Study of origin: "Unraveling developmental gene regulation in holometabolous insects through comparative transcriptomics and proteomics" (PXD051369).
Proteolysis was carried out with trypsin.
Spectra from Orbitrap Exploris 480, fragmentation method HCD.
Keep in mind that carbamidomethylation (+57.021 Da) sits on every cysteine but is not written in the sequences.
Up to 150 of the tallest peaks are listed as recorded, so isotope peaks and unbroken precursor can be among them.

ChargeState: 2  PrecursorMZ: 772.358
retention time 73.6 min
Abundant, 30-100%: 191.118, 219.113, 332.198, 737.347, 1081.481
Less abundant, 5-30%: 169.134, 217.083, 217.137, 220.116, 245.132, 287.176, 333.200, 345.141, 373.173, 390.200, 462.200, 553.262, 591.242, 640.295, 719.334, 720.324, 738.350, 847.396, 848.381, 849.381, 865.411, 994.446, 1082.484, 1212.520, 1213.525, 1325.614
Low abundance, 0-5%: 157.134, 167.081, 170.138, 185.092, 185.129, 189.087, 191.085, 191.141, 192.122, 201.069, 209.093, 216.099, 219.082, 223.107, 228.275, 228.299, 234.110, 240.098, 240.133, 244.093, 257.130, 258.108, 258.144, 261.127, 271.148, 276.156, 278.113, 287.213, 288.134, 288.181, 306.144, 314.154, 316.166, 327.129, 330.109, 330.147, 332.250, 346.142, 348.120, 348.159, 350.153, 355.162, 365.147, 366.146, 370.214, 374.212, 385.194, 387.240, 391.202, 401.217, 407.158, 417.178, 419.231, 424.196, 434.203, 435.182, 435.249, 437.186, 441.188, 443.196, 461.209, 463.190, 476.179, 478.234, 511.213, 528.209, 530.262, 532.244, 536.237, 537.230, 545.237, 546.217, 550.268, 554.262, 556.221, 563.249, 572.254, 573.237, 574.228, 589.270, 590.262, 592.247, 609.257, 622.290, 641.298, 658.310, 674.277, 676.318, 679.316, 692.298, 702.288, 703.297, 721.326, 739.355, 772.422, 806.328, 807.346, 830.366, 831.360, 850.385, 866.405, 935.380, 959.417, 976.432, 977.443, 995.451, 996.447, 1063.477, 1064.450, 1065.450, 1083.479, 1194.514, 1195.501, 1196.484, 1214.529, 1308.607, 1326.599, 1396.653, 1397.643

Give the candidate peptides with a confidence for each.
FALMSEQPSYNEK
Estimated confidence: near certain

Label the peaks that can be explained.
157.134 [int AL-CO]; 167.081 [int PS-H2O]; 185.092 [int PS]; 185.129 [int AL]; 189.087 [int SE-CO]; 191.085 [int MS-CO]; 191.118 [a(2)]; 192.122 [a(2) iso1]; 201.069 [int MS-H2O]; 216.099 [int NE-CO]; 217.083 [int SE]; 217.137 [int LM-CO]; 219.082 [int MS]; 219.113 [b(2)]; 220.116 [b(2) iso1]; 240.098 [int EQ-H2O]; 244.093 [int NE]; 245.132 [int LM]; 258.108 [int EQ]; 258.144 [y(2)-H2O]; 276.156 [y(2)]; 278.113 [int YN]; 327.129 [int SEQ-H2O]; 330.147 [int PSY-H2O]; 332.198 [b(3)]; 333.200 [b(3) iso1]; 345.141 [int SEQ]; 346.142 [int SEQ iso1]; 348.120 [int MSE]; 348.159 [int PSY]; 355.162 [int EQP]; 365.147 [int SYN]; 366.146 [int SYN iso1]; 373.173 [y(3)-NH3]; 390.200 [y(3)]; 391.202 [y(3) iso1]; 407.158 [int YNE]; 424.196 [y(7)-H2O++]; 461.209 [int LMSE]; 462.200 [int PSYN]; 476.179 [int MSEQ]; 532.244 [y(9)-H2O++]; 536.237 [y(4)-NH3]; 550.268 [b(5)]; 553.262 [y(4)]; 554.262 [y(4) iso1]; 591.242 [int PSYNE]; 592.247 [int PSYNE iso1]; 622.290 [y(5)-H2O]; 640.295 [y(5)]; 641.298 [y(5) iso1]; 679.316 [b(6)]; 719.334 [y(6)-H2O]; 720.324 [y(6)-NH3]; 721.326 [y(6)-NH3 iso1]; 737.347 [y(6)]; 738.350 [y(6) iso1]; 739.355 [y(6) iso2]; 847.396 [y(7)-H2O]; 848.381 [y(7)-NH3]; 849.381 [y(7)-NH3 iso1]; 850.385 [y(7)-NH3 iso2]; 865.411 [y(7)]; 976.432 [y(8)-H2O]; 977.443 [y(8)-H2O iso1]; 994.446 [y(8)]; 995.451 [y(8) iso1]; 996.447 [y(8) iso2]; 1063.477 [y(9)-H2O]; 1064.450 [y(9)-NH3]; 1065.450 [y(9)-NH3 iso1]; 1081.481 [y(9)]; 1082.484 [y(9) iso1]; 1083.479 [y(9) iso2]; 1194.514 [y(10)-H2O]; 1195.501 [y(10)-NH3]; 1212.520 [y(10)]; 1213.525 [y(10) iso1]; 1214.529 [y(10) iso2]; 1325.614 [y(11)]; 1396.653 [y(12)]

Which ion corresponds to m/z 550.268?
You are looking at b(5) at m/z 550.268, which corresponds to the first 5 residues (FALMS), charge 1+.

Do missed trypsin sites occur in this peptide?
The peptide contains none.

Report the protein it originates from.
Egg-specific protein (693022, Q17219), residues 335 to 347.